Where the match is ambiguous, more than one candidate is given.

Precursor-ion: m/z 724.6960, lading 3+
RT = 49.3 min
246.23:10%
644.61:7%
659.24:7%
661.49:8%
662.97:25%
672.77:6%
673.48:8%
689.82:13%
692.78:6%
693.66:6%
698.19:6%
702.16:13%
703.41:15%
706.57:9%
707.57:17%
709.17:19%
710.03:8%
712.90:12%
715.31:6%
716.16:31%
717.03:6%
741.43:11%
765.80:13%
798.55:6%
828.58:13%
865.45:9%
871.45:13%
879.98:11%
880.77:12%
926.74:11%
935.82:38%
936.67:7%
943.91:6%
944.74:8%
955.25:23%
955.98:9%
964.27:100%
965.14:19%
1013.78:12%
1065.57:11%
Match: ADVQDLNH(+57.02)GTVHSPSPVDVK
Assignment confidence: low
Could also be: ADVQDLNHGTVH(+57.02)SPSPVDVK [very low]
Neutral mass: 2171.066 Da
Explained peaks (top candidate): 246.23: y2, 644.61: y6, 662.97: y18^3+, 672.77: b12^2+, 707.57: b13-H2O^2+, 709.17: y13^2+, 716.16: b13^2+, 741.43: y7, 765.80: y14^2+, 828.58: y8, 879.98: y16^2+, 943.91: y17^2+, 955.25: b18-H2O^2+, 964.27: b18^2+, 1013.78: b19^2+

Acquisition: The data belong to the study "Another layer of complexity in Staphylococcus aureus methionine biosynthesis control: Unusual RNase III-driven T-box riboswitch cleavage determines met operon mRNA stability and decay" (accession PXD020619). Sample from Staphylococcus aureus subsp. aureus str. Newman. Sample conditions: strain: Newman; material: cells; medium: chemically defined medium without methionine; treatment: methionine addition after methionine deprivation; dose: 10 mM methionine; time: 60 min after methionine addition; method: Orbitrap Elite, label-free. Proteolysis was carried out with trypsin. Fragmentation technique: CID. Low-resolution MS/MS; allow 0.5 m/z on fragment masses.